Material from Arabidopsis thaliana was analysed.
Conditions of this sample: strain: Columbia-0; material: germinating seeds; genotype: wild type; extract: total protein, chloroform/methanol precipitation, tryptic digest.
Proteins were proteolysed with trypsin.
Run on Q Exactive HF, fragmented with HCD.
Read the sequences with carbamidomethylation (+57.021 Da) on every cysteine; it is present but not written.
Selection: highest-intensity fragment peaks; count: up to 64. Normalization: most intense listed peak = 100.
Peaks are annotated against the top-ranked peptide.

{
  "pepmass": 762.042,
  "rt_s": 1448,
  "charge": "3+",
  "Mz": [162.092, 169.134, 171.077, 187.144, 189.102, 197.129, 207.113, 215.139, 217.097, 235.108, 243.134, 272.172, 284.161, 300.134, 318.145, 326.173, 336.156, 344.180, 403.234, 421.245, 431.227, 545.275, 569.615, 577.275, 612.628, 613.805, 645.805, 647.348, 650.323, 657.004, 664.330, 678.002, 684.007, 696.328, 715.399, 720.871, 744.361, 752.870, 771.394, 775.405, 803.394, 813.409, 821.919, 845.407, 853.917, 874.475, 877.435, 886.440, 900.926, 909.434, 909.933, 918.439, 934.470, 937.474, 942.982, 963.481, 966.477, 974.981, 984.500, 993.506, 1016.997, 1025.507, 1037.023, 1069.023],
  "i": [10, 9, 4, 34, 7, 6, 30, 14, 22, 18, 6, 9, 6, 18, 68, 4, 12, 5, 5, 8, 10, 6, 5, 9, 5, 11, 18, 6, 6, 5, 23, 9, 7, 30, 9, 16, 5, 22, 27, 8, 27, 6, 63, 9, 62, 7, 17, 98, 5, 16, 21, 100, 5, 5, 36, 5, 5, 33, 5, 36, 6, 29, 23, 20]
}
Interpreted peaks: {"272.172": "y2 +PR", "577.275": "y10²⁺", "645.805": "y11²⁺ +H", "696.328": "y12²⁺ +T", "752.870": "y13²⁺ +L", "803.394": "y14²⁺ +T", "853.917": "y15²⁺ +T", "918.439": "y16²⁺ +E", "974.981": "y17²⁺ +I", "650.323": "y17³⁺", "1025.507": "y18²⁺ +T", "684.007": "y18³⁺", "1069.023": "y19²⁺ +S", "235.108": "b2 +FS", "336.156": "b3 +T", "545.275": "y10-CH4SO²⁺", "613.805": "y11-CH4SO²⁺", "664.330": "y12-CH4SO²⁺", "720.871": "y13-CH4SO²⁺", "744.361": "y13-NH3²⁺", "771.394": "y14-CH4SO²⁺", "821.919": "y15-CH4SO²⁺", "845.407": "y15-NH3²⁺", "886.440": "y16-CH4SO²⁺", "909.434": "y16-H2O²⁺", "909.933": "y16-NH3²⁺", "942.982": "y17-CH4SO²⁺", "966.477": "y17-NH3²⁺", "993.506": "y18-CH4SO²⁺", "1016.997": "y18-NH3²⁺", "1037.023": "y19-CH4SO²⁺", "217.097": "b2-H2O", "318.145": "b3-H2O", "431.227": "b4-H2O", "207.113": "a2", "187.144": "int(TI-CO)", "197.129": "int(TI-H2O)", "215.139": "int(TI)", "243.134": "int(IE)", "326.173": "int(TIE-H2O)", "344.180": "int(TIE)"}
Likeliest peptide: FSTIETTLTHSSPM[Oxidation]SYGRPR (firm)
Mods: oxidation on M14 | Formula: C98H154N28O33S | Bond coverage: 11 of 19 | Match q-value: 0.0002 | Source protein: 12S seed storage protein CRB (CRB, P15456) | Position in protein: 435-454 | Species: Arabidopsis thaliana | Residues the ladder does not order: S11-R18, P19-R20